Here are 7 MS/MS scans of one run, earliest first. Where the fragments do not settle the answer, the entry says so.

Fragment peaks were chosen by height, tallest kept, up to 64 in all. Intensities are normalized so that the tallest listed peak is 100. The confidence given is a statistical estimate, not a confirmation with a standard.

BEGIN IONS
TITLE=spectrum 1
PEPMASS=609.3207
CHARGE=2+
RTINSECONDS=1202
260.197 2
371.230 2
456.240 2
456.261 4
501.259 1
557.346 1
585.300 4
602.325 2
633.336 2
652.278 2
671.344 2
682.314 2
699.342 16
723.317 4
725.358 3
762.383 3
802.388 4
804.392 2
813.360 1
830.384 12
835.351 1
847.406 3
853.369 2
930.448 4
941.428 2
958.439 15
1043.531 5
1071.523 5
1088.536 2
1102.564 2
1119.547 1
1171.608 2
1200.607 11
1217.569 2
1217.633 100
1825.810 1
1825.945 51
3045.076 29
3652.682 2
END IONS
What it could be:
1) RLADENMQLK, probability 99%
Assigned peaks:
ion	m/z
parent	1217.633
b6	699.342
b8	958.439
b7	830.384
y9-H2O	1043.531
b9	1071.523
a8	930.448
b5	585.300
a7	802.388
b4	456.261
y6	762.383
y2	260.197
b6-NH3	682.314
y3-NH3	371.230
y5	633.336
a6	671.344
b7-NH3	813.360

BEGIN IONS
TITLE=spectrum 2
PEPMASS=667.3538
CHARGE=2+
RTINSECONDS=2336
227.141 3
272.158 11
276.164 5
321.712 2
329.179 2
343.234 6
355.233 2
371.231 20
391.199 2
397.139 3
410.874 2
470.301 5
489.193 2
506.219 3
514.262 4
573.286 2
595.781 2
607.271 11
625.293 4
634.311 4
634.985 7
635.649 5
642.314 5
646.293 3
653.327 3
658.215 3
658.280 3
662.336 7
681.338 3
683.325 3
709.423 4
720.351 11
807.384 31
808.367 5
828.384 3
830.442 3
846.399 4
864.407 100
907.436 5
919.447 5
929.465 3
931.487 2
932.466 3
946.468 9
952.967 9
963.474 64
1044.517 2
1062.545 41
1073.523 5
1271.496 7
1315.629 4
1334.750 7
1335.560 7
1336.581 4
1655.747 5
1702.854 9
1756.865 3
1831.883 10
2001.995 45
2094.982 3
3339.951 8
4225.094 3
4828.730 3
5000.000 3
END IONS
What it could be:
1) TAVVVGSITDDTR, probability 99%
Assigned peaks:
ion	m/z
y8	864.407
y9	963.474
y10	1062.545
y7	807.384
b4	371.231
y6	720.351
y5	607.271
b3	272.158
a4	343.234
y2	276.164
b5	470.301
y8-H2O	846.399
b8-H2O	709.423
y4	506.219
y10-H2O	1044.517
VVVG internal	355.233
y4-NH3	489.193
y3	391.199

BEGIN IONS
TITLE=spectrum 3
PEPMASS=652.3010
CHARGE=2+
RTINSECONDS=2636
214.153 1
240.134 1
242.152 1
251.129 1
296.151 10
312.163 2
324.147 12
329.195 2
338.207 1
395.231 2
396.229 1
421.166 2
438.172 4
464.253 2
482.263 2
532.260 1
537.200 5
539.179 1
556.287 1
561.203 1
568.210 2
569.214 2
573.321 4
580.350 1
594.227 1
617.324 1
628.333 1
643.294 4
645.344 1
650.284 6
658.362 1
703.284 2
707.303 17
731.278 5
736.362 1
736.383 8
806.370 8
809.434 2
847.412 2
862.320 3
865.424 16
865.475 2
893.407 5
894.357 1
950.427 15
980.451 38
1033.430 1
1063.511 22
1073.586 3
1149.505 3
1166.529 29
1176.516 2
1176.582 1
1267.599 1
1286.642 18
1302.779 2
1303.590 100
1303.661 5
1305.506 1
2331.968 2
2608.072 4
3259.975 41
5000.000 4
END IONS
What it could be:
1) HWDEYMLGPR, probability 99%
Assigned peaks:
ion	m/z
parent	1303.590
y8	980.451
y9	1166.529
y7	865.424
b2	324.147
a2	296.151
y6	736.383
b5	731.278
parent-H2O++	643.294
y5	573.321
b6	862.320
y9-NH3	1149.505
b3-H2O	421.166
a5	703.284
y7-H2O	847.412
y3-NH3	312.163
b4	568.210
y3	329.195
y5-NH3	556.287
DEYM internal	539.179

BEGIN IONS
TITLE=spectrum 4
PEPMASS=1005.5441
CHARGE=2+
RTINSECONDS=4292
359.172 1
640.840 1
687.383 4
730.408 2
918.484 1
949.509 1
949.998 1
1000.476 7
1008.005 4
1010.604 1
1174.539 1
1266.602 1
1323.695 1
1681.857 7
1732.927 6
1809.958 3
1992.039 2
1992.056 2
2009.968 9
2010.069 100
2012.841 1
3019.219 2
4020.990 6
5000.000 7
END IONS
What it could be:
1) LSKPFNPLLGETYEFVR, probability 90%
Assigned peaks:
ion	m/z
parent	2010.069
y14	1681.857
y8	1000.476
b6	687.383
y15	1809.958
y11	1323.695
b9	1010.604
b16++	918.484

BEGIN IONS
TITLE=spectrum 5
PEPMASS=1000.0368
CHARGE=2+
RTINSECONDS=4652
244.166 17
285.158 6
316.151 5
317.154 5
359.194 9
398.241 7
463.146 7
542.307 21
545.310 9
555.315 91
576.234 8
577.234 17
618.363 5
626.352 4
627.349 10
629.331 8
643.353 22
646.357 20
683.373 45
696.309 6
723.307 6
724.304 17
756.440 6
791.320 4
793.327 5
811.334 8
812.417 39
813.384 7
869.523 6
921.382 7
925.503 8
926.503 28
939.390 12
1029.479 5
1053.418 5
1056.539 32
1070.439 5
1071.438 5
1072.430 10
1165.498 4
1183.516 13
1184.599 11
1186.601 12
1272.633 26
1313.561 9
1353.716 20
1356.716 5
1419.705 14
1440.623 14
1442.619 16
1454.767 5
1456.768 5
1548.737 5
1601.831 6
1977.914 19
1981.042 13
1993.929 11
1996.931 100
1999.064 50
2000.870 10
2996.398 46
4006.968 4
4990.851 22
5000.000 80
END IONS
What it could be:
1) GNLLFTPDSNALITPVGNR, probability 90%
Assigned peaks:
ion	m/z
parent	1999.064
y6	643.353
y5	542.307
b6	646.357
y13	1353.716
b5	545.310
b6-NH3	629.331
b4	398.241
y8	869.523
b3	285.158
y7	756.440
y15	1601.831
y14	1454.767
b13	1356.716
a6	618.363

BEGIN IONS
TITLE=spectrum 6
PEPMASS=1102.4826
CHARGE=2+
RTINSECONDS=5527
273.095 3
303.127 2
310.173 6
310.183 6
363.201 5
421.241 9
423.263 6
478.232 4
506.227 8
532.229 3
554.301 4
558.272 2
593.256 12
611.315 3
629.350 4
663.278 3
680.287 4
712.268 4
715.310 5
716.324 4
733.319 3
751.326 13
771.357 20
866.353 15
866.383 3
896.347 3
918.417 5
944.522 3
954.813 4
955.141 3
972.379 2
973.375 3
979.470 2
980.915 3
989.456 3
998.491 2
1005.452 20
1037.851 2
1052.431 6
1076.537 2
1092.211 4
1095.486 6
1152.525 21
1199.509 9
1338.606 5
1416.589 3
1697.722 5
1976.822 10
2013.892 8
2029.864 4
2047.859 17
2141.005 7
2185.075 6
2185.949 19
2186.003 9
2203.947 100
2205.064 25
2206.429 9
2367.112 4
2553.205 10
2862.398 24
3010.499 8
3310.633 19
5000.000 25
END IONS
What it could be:
1) GVAYDSSADWFSFGC[Carbamidomethyl]MLYK, probability 99%
Assigned peaks:
ion	m/z
parent	2203.947
y9	1152.525
y6	771.357
y8	1005.452
y17	2047.859
b9	866.353
b8	751.326
b6	593.256
y16	1976.822
b11	1199.509
b5	506.227
y2	310.173
y3	423.263
b10	1052.431
y7	918.417
y10	1338.606
b7	680.287
a5	478.232
y17-H2O	2029.864
y4	554.301
b8-H2O	733.319

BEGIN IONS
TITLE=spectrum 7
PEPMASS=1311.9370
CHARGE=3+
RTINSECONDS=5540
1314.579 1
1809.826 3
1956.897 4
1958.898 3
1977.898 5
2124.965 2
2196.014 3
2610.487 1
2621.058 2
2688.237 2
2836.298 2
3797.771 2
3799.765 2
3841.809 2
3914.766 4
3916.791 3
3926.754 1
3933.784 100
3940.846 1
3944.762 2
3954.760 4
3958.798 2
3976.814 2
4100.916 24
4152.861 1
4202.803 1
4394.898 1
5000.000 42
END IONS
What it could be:
1) MELINTC[Carbamidomethyl]HNSPINDVAFPFGTSELFGTC[Carbamidomethyl]SYQDIR, probability 60%
Assigned peaks:
ion	m/z
parent	3933.784
y17	1977.898
b17	1956.897
y19	2196.014
b16	1809.826
y18	2124.965
b24	2688.237

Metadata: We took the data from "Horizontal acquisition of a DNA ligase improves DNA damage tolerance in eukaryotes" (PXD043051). The biological source of the sample is Adineta vaga. Conditions of this sample: material: whole animal soluble protein extract. Proteolysis: trypsin. Instrument of acquisition: timsTOF Pro.